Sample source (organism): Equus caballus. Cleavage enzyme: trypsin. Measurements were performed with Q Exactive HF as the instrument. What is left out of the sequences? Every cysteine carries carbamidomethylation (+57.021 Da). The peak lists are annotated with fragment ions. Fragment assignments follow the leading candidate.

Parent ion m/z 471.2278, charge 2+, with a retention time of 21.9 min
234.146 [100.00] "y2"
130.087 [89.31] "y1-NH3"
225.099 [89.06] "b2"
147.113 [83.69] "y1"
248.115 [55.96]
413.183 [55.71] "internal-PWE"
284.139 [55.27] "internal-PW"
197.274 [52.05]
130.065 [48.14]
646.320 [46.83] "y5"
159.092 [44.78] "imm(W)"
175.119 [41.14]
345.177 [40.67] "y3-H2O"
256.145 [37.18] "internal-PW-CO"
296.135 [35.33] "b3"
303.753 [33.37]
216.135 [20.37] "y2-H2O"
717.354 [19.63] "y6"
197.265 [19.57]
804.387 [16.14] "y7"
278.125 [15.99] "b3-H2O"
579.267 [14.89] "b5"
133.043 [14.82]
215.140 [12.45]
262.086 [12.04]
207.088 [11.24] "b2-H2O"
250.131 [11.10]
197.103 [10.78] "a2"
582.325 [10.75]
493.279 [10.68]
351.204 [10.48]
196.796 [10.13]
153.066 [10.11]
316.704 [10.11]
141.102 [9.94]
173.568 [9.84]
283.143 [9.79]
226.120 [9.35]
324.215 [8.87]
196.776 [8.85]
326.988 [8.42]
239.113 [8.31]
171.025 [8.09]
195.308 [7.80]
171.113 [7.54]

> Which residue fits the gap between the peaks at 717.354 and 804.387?
The two peaks differ by 87.033; this matches serine (S), residue mass 87.032.

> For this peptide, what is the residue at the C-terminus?
Lysine (K)

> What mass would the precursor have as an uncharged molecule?
Multiplying (m/z − 1.00728) by 2 gives a neutral mass of 940.441 Da.

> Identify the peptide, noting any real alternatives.
#1 HSAPWESK (prob. 0.99)

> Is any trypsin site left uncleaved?
No, none.